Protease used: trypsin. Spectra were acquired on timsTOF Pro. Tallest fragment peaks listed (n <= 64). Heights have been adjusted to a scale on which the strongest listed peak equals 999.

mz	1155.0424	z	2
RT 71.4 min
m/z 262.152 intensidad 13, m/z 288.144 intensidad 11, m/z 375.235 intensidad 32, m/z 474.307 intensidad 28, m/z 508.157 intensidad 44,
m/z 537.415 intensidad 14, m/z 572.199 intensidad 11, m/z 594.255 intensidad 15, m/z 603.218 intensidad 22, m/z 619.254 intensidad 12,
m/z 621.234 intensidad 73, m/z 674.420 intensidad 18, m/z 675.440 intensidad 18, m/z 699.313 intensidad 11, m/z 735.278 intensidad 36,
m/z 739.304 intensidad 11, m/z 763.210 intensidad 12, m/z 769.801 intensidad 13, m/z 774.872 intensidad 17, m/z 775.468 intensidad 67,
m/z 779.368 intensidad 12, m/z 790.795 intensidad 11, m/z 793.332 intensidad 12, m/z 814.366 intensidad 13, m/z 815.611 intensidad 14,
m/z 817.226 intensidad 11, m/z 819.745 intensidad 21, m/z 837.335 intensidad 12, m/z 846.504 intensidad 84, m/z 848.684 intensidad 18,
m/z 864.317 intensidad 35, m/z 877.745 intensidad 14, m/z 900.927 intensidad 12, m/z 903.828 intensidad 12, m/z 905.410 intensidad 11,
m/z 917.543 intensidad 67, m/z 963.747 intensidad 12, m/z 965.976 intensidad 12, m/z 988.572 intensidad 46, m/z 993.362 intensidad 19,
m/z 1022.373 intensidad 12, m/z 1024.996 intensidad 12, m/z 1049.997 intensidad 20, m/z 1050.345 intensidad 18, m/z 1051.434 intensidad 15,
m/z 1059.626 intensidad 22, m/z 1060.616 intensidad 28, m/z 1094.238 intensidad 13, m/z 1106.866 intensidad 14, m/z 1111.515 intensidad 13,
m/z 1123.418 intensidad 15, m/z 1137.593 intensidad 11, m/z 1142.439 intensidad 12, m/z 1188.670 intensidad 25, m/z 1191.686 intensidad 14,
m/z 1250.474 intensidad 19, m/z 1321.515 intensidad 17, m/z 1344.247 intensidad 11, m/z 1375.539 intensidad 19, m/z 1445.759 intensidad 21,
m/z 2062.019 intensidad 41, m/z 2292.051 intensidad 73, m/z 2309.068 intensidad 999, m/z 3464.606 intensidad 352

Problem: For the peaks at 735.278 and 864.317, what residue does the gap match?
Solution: The gap equals 129.039 and corresponds to glutamate (E), which has a residue mass of 129.043.

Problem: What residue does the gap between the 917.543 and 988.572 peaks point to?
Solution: The gap comes to 71.029. The residue that fits is alanine (A), residue mass 71.037.

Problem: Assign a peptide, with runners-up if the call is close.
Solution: SC[+57.0215]MEINEEGAEAAAATTVVISR (prob. 0.99)

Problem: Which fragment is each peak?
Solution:
y2: 262.152
y3: 375.235
y4: 474.307
y6: 674.420
y7: 775.468
y8: 846.504
y9: 917.543
y10: 988.572
y11: 1059.626
y12: 1188.670
y15: 1445.759
y19 2+: 965.976
y20: 2062.019
y21 2+: 1111.515
b4: 508.157
b5: 621.234
b6: 735.278
b7: 864.317
b8: 993.362
b11: 1250.474
b12: 1321.515
b5-H2O: 603.218
b13-NH3: 1375.539
precursor: 2309.068

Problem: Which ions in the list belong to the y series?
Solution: y2, y3, y4, y6, y7, y8, y9, y10, y11, y12, y15, y19, y20 and y21.

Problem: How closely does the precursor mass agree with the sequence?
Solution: The theoretical m/z is 1155.0410, which gives an error of +1.2 ppm.